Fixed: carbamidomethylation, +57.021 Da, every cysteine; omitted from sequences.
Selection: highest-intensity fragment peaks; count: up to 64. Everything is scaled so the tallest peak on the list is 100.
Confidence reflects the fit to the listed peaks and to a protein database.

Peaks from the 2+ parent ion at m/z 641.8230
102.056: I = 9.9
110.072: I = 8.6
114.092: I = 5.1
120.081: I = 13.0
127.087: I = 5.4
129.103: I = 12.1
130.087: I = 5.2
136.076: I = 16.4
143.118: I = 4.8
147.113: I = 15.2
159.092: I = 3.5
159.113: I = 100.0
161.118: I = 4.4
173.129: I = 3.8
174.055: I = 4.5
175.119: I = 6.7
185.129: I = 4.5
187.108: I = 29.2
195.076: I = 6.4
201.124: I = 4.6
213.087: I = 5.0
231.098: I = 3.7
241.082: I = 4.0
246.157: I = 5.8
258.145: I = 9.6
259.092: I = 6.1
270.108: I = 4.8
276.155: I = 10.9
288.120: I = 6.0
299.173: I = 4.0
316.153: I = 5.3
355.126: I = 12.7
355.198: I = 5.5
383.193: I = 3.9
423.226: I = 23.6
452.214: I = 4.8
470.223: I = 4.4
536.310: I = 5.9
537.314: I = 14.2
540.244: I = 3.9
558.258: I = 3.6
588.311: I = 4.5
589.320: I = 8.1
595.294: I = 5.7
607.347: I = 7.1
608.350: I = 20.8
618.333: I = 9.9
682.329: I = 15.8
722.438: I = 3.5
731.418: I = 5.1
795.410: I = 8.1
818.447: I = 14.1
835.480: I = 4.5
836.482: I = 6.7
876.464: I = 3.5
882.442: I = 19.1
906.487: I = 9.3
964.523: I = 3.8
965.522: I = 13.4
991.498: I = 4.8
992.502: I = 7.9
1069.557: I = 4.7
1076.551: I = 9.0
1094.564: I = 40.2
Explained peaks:
147.113 → y1
595.294 → y5
682.329 → y6
795.410 → y7
882.442 → y8
231.098 → b2
288.120 → b3
129.103 → y1-H2O
130.087 → y1-NH3
618.333 → y6-CH4SO
731.418 → y7-CH4SO
818.447 → y8-CH4SO
213.087 → b2-H2O
270.108 → b3-H2O
383.193 → b4-H2O
470.223 → b5-H2O
102.056 → a1
Top candidate: ETGLSLSGLM[Oxidation]MK (0.55); else ETGLSLSGLMM[Oxidation]K (0.45)
Localization is not certain.

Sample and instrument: The sample was sourced from Enterobacter cloacae. The sample: strain: ATCC 23355; material: cell lysate; extract: streptavidin enrichment of click-labelled proteins. Protease: trypsin. Measurements were performed with Q Exactive Plus as the instrument. Multiply charged fragments may be listed at their singly charged m/z, since the data were charge-deconvoluted.